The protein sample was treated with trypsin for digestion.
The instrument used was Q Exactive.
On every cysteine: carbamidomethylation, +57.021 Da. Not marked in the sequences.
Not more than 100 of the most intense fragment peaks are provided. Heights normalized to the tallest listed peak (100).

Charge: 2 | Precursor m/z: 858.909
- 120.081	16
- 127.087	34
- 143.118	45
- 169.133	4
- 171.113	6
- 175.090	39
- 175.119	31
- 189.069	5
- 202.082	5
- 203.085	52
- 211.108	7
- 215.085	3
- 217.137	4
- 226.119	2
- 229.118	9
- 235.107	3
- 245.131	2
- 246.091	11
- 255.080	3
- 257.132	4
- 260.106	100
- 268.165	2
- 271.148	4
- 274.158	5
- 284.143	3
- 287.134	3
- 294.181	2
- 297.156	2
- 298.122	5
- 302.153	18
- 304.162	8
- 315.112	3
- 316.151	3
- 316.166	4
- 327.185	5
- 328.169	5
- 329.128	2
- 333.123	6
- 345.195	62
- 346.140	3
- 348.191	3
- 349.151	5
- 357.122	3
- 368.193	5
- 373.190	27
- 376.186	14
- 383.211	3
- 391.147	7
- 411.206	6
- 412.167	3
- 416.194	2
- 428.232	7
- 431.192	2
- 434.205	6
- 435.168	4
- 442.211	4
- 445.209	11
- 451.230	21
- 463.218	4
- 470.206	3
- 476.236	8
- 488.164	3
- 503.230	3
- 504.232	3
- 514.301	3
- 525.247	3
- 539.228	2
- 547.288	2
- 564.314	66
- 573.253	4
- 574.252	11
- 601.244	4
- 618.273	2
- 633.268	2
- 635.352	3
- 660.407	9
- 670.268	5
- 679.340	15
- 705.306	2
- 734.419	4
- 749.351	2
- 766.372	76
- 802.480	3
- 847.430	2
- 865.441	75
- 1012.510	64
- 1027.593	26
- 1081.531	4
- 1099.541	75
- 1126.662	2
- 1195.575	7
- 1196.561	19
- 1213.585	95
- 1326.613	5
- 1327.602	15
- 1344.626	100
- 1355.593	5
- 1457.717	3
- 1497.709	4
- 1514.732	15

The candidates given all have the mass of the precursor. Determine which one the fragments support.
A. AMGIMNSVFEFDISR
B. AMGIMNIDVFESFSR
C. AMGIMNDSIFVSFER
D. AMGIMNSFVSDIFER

The answer is D, AMGIMNSFVSDIFER.

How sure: firm
Explained peaks: 120.081 [immonium F] | 143.118 [int(GI-CO)] | 171.113 [int(GI)] | 175.090 [a2] | 175.119 [y1] | 189.069 [int(MG)] | 202.082 [int(NS)] | 203.085 [b2] | 217.137 [int(IM-CO)] | 229.118 [int(DI)] | 235.107 [int(SF)] | 245.131 [int(IM)] | 246.091 [int(MN)] | 260.106 [b3] | 287.134 [y2-NH3] | 302.153 [int(MGI)] | 304.162 [y2] | 315.112 [int(MNS-H2O)] | 316.151 [int(SDI)] | 333.123 [int(MNS)] | 345.195 [a4] | 349.151 [int(NSF)] | 373.190 [b4] | 376.186 [int(DIF)] | 416.194 [int(GIMN)] | 434.205 [y3-NH3] | 451.230 [y3] | 463.218 [int(SDIF)] | 476.236 [a5] | 504.232 [b5] | 547.288 [y4-NH3] | 564.314 [y4] | 601.244 [b6-NH3] | 618.273 [b6] | 679.340 [y5] | 705.306 [b7] | 749.351 [y6-NH3] | 766.372 [y6] | 847.430 [y7-H2O] | 865.441 [y7] | 1012.510 [y8] | 1081.531 [y9-H2O] | 1099.541 [y9] | 1195.575 [y10-H2O] | 1196.561 [y10-NH3] | 1213.585 [y10] | 1326.613 [y11-H2O] | 1327.602 [y11-NH3] | 1344.626 [y11] | 1457.717 [y12] | 1497.709 [y13-NH3] | 1514.732 [y13]